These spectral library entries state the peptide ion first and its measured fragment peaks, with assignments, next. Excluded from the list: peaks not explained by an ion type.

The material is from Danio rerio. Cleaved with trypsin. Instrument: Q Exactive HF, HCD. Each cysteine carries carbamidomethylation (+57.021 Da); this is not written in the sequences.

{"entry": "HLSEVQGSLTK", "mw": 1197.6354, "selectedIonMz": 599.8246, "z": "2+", "mass_to_charge": [110.072, 129.103, 130.087, 147.113, 223.156, 248.162, 251.150, 317.183, 338.182, 414.197, 505.298, 526.781, 590.820, 838.417, 861.476, 930.493, 948.503, 1052.555, 1061.585], "int": [0.59, 1.00, 0.26, 0.60, 0.66, 0.15, 0.68, 0.10, 0.24, 0.23, 0.08, 0.11, 0.17, 0.11, 0.11, 0.09, 0.76, 0.35, 0.20], "annotation": ["H immonium", "y1-H2O", "y1-NH3", "y1", "a2", "y2", "b2", "y6 2+", "b3", "internal-EVQG", "y5", "b10 2+", "prec-H2O 2+", "b8", "y8", "y9-H2O", "y9", "b10", "y10"]}
Reliability: 99%

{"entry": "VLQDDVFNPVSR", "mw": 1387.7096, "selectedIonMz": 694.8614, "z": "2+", "mass_to_charge": [120.081, 175.119, 185.166, 213.160, 458.273, 572.314, 579.782, 719.385, 818.457, 933.489, 1048.510, 1176.563], "int": [0.34, 0.45, 0.67, 0.25, 0.66, 0.39, 0.40, 1.00, 0.37, 0.38, 0.93, 0.57], "annotation": ["F immonium", "y1", "a2", "b2", "y4", "y5", "y10-H2O 2+", "y6", "y7", "y8", "y9", "y10"]}
Reliability: 99%